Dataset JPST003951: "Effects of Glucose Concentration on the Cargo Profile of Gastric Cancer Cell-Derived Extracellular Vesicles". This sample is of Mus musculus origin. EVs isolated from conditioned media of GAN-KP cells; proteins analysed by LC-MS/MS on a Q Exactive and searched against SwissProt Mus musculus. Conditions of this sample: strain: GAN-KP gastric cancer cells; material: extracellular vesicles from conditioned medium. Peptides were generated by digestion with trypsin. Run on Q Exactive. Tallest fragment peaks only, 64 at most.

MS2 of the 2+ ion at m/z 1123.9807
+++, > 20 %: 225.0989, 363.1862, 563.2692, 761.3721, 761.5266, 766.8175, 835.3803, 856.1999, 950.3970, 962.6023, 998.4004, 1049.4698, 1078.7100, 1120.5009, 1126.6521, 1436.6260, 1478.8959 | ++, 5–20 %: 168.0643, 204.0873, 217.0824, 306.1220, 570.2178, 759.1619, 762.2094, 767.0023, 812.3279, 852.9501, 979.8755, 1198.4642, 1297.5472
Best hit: HSESEQNWEAVDGSQAESEK
Match confidence: firm, 99%
Other possibilities: n/a
Elemental formula: C91H135N27O40
Calculated monoisotopic mass: 2245.9360 Da
Intensity explained: 48%
Bonds covered: 10 of 19
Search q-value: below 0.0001
Taxon: Mus musculus
Precursor neutral mass: 2245.947 Da
Residues whose order the peaks leave open: H1-S2, E3-E5, Q6-N7, G13-Q15, A16-E17, S18-K20
Fragment ions: 363.1862 is y3+ | 563.2692 is y5+ | 835.3803 is y8+ | 950.3970 is y9+ | 1049.4698 is y10+ | 1120.5009 is y11+ | 225.0989 is b2+ | 570.2178 is b5+ | 812.3279 is b7+ | 998.4004 is b8+ | 1198.4642 is b10+ | 1297.5472 is b11+ | 766.8175 is y14-NH3++ | 217.0824 is int(SE)